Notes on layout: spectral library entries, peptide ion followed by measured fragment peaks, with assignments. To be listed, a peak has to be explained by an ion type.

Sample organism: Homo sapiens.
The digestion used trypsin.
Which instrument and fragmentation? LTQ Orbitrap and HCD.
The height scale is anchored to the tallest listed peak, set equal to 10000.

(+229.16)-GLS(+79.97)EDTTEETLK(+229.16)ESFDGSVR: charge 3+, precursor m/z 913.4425
175.1187; 1149 = y1
230.1699; 1415 = tag ion
257.1603; 215 = y2-NH3
287.1915; 525 = b1
372.2800; 334 = a2
400.2748; 492 = b2
418.2400; 4160 = y4
469.2954; 765 = b3-H3PO4
487.3066; 242 = internal-K(+229.16)E
598.3365; 227 = b4-H3PO4
627.3369; 287 = y9 2+
713.3651; 1012 = b5-H3PO4
734.3997; 391 = y11 2+
734.9030; 423 = y11 2+ 13C
767.3666; 645 = y7
798.9223; 264 = y12 2+
799.4272; 369 = y12 2+ 13C
872.9675; 299 = b12-H3PO4 2+
880.7829; 10000 = precursor-H3PO4 3+
896.4082; 461 = y8
907.7709; 508 = precursor-NH3 3+
915.4597; 275 = b7-H3PO4
937.4875; 422 = b13-H3PO4 2+
964.4924; 737 = y15 2+
964.9949; 1064 = y15 2+ 13C
1022.0039; 294 = y16 2+
1044.5024; 300 = b8-H3PO4
1054.5392; 286 = b15-H3PO4 2+
1086.5331; 211 = y17 2+
1087.0284; 396 = y17 2+ 13C
1112.0540; 1754 = b16-H3PO4 2+
1233.6082; 501 = b19-H3PO4 2+
1253.6560; 330 = y9
Probability: 90%
Alternative assignments: (+229.16)-GLSEDT(+79.97)TEETLK(+229.16)ESFDGSVR [5%]

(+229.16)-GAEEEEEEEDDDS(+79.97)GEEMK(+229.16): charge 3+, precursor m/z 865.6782
102.0548; 2778 = imm(E)
230.1700; 4426 = tag ion
231.0973; 555 = internal-EE-CO
241.0816; 2896 = internal-EE-H2O
259.0921; 3044 = internal-EE
358.2277; 1611 = b2
376.2751; 10000 = y1
487.2708; 2571 = b3
507.3152; 8262 = y2
616.3126; 4150 = b4
618.3474; 1859 = y3-H2O
636.3574; 7852 = y3
717.3611; 1952 = a5
745.3542; 5356 = b5
765.3987; 1490 = y4
822.4203; 1781 = y5
846.3983; 548 = a6
874.3989; 6064 = b6
975.4497; 1367 = a7
1003.4395; 5361 = b7
1006.4696; 1810 = y7-H3PO4
1121.4924; 1367 = y8-H3PO4
1132.4817; 3821 = b8
1236.5233; 659 = y9-H3PO4
1261.5277; 1603 = b9
1376.5508; 1837 = b10
Probability: 99%